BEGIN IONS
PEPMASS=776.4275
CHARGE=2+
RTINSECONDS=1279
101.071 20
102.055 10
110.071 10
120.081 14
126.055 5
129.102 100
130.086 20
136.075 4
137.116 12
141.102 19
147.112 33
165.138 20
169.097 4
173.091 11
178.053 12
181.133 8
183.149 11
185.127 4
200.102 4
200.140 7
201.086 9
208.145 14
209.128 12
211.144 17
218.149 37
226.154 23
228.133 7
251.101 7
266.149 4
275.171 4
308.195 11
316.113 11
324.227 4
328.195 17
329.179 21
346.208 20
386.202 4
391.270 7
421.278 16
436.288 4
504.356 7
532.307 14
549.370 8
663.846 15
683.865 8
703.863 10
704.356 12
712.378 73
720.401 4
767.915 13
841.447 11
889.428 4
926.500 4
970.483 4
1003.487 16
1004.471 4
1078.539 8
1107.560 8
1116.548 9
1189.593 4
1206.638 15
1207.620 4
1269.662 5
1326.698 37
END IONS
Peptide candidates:
1. KPPLLNNAD(cam)SVQAK - 90%
Mods: carbamidomethylation on D9 | Theoretical neutral mass: 1550.8417 Da | Matched intensity: 73% | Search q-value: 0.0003 | Organism: Homo sapiens | Stretches of unproven order: P3-L4, N7-A8
Peak identities:
mz,ion
129.102,y1-H2O
712.378,y13++
218.149,y2
1326.698,y12
147.112,y1
226.154,b2
329.179,y3-NH3
346.208,y3
130.086,y1-NH3
101.071,immonium Q
211.144,internal PL
328.195,y3-H2O
1003.487,y9
421.278,internal PPLL
663.846,y12++
1206.638,b11
208.145,b2-H2O
532.307,y5
767.915,precursor-NH3++
704.356,y6
209.128,b2-NH3
183.149,internal PL-CO
308.195,internal PPL
703.863,y13-NH3++
1116.548,y10
1107.560,b10
549.370,b5
228.133,internal LN
200.140,y2-H2O
889.428,y8
200.102,internal QA
324.227,internal PLL
386.202,internal SVQA
436.288,b4

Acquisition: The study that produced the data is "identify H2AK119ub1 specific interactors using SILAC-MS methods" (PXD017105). organism=Homo sapiens. Experimental condition: strain: HEK293T; material: nuclear extract pull-down; extract: mononucleosome pull-down, in-gel digest; bait: H2AK119ub1 mononucleosome and unmodified H2A mononucleosome mixed. Digestion was done with trypsin. Peptides were fragmented with HCD and the spectra were recorded on Q Exactive.